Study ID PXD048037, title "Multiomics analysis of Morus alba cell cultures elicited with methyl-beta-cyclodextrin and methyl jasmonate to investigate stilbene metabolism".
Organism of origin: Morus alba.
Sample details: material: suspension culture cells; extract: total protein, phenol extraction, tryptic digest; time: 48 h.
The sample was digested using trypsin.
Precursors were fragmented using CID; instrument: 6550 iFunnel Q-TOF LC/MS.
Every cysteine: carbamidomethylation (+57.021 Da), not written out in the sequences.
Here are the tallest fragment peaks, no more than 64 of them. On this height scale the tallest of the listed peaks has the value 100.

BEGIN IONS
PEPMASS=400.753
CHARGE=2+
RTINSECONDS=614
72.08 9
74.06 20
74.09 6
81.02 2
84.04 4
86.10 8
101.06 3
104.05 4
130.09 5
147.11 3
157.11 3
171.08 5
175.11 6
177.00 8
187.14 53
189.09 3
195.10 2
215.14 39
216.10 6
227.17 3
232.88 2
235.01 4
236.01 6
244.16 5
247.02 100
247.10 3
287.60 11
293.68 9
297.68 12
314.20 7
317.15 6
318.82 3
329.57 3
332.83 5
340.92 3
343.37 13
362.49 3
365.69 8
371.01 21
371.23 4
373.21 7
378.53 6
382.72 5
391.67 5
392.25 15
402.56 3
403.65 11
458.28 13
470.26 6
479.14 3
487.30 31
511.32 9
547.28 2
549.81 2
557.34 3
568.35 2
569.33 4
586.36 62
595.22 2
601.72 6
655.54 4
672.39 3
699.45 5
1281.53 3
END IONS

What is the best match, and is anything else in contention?
TLVSRPK [98%]

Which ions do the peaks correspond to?
y1 147.11 | y2 244.16 | y4 487.30 | y5 586.36 | y5²⁺ 293.68 | y6 699.45 | b2 215.14 | b3 314.20 | b5 557.34 | y1-NH3 130.09 | y4-NH3 470.26 | y5-H2O 568.35 | y5-NH3 569.33 | a1 74.06 | a2 187.14 | immonium V 72.08 | immonium L/I 86.10